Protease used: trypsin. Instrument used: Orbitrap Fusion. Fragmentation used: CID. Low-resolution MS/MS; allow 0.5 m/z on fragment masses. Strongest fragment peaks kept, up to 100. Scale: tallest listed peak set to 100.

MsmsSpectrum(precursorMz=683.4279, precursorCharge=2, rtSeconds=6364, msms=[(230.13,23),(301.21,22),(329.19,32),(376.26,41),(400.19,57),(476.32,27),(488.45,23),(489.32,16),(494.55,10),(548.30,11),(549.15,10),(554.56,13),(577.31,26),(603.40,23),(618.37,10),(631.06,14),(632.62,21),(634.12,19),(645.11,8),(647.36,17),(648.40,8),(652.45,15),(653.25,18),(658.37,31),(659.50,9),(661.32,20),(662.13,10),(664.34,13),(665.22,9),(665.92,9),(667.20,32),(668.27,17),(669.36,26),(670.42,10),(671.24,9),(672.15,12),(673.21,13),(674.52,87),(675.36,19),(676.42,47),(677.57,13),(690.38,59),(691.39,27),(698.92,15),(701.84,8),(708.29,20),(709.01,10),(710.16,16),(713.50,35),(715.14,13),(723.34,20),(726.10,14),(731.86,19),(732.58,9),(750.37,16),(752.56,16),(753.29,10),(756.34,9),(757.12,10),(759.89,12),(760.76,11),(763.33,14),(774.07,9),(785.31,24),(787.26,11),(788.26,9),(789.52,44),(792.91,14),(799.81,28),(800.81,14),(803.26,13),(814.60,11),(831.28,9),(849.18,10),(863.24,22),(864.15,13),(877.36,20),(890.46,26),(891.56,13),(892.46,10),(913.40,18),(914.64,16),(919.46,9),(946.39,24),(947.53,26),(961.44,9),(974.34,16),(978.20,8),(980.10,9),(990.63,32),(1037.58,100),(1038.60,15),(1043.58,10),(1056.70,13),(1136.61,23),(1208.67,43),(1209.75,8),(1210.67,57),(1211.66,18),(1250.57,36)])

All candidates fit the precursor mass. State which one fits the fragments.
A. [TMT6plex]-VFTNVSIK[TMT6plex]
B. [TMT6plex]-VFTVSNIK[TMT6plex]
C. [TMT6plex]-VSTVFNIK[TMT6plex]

B

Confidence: almost certain
Annotated peaks: 301.21 = a1; 329.19 = b1; 376.26 = y1; 476.32 = b2; 489.32 = y2; 577.31 = b3; 603.40 = y3; 658.37 = b4-H2O; 659.50 = b4-H2O M+1; 674.52 = parent-H2O++; 676.42 = b4; 677.57 = b4 M+1; 690.38 = y4; 691.39 = y4 M+1; 789.52 = y5; 890.46 = y6; 891.56 = y6 M+1; 990.63 = b7; 1037.58 = y7; 1038.60 = y7 M+1